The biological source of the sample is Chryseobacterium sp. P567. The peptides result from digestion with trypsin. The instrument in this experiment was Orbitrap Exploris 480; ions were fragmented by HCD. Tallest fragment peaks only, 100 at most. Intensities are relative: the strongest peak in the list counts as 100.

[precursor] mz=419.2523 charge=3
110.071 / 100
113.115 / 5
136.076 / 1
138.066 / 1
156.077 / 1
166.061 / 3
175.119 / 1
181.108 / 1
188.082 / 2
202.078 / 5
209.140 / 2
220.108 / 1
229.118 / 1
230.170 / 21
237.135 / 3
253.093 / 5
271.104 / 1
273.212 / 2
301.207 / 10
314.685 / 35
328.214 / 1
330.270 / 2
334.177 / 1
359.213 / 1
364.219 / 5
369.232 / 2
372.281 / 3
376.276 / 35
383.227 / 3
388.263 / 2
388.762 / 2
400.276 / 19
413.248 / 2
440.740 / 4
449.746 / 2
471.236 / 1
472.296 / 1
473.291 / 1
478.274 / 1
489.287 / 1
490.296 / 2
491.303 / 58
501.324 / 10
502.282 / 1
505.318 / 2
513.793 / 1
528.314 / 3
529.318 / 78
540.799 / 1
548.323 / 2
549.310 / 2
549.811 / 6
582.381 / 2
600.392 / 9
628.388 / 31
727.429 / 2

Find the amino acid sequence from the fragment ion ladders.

In neutral form, the 3+ precursor at m/z 419.2523 has a mass of 1254.735 Da.

Stepping through the y ions from the C-terminus, beginning from water plus a proton (19.018):
y1 376.276: +357.258 = K(+229.16)
y2 491.303: +115.027 = D
y4 727.429: +236.126 = possibly H + V
The whole peptide (MH+) lies 528.31 above the last y ion, matching possibly L/I + W, after taking off the terminal +229.16

Stepping through the b ions from the N-terminus, beginning from a proton (1.007):
b1 301.207: +300.200 = A with the terminal +229.16
b2 400.276: +99.069 = V
b3 529.318: +129.042 = E
b4 628.388: +99.070 = V
Delta mass, final b ion to full peptide (MH+ minus water): 609.34 = an unresolved gap

b 628.388 plus y 491.303 differs from the neutral mass plus two protons by 137.06 = H

For the matched peptide, [TMT6plex]-AVEVHDK[TMT6plex], the calculated mass is 1254.734 Da.

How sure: confident
Matched peaks:
- y(1)+, 376.276
- y(2)+, 491.303
- y(3)++, 314.685
- y(4)+, 727.429
- y(4)++, 364.219
- y(6)++, 478.274
- b(1)+, 301.207
- b(2)+, 400.276
- b(3)+, 529.318
- b(4)+, 628.388
- b(5)++, 383.227
- b(6)++, 440.740
- y(2)-H2O+, 473.291
- a(1)+, 273.212
- a(2)+, 372.281
- a(3)+, 501.324
- a(4)+, 600.392
- prec-H2O+++, 413.248
- internal-VH-CO, 209.140
- internal-VE, 229.118
- internal-VH, 237.135
- internal-HD, 253.093
- imm. H, 110.071
- whole tag, 230.170